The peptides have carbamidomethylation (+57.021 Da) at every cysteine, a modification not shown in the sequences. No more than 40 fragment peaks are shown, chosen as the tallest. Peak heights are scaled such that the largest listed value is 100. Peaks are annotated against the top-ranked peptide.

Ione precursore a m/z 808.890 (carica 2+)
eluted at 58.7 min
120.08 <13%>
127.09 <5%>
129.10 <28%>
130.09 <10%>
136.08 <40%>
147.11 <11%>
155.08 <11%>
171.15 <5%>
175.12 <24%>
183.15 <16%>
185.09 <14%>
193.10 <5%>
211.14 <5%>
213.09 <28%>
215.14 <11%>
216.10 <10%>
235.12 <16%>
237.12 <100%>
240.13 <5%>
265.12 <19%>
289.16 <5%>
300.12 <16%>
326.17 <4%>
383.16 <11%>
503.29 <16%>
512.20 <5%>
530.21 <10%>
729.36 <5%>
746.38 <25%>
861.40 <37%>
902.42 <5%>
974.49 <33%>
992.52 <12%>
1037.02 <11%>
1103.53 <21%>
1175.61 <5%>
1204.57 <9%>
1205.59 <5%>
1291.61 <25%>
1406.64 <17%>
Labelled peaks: y1 +R = 175.12, y2 +N = 289.16, y4 +TI = 503.29, y6 +QD = 746.38, y7 +D = 861.40, y8 +I = 974.49, y9 +E = 1103.53, y10 +T = 1204.57, y11 +S = 1291.61, y12 +D = 1406.64, b2 +LP = 211.14, b3 +D = 326.17, y6-NH3 = 729.36, a2 = 183.15, PDS internal = 300.12, PDSTE internal = 530.21
ID: LPDSTEIDQDTINR
Estimated confidence: 99%
PTMs: none
Monoisotopic mass: 1615.7689 Da
Species: Homo sapiens
Precursor neutral mass: 1615.765 Da
Order not fixed by the main ion series: L1-P2, Q9-D10, T11-I12

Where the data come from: The sample was sourced from Homo sapiens. The study builds a deep protein sequence database for metastatic melanoma lymph node metastases in search of biomarkers. This dataset holds four patient metastases analysed with an offline strong cation exchange (SCX) step before LC-MS/MS, with each salt-step fraction injected in technical replicate. A sister dataset analysed ten metastases without fractionation. Sample conditions: material: lymph node metastasis tissue; clinical group: metastatic melanoma; extract: tryptic peptides, SCX fractionated; method: nano-LC C18, Q Exactive top10 DDA; fraction: SCX fraction 100 mM KCl. Fragment ions were generated by HCD.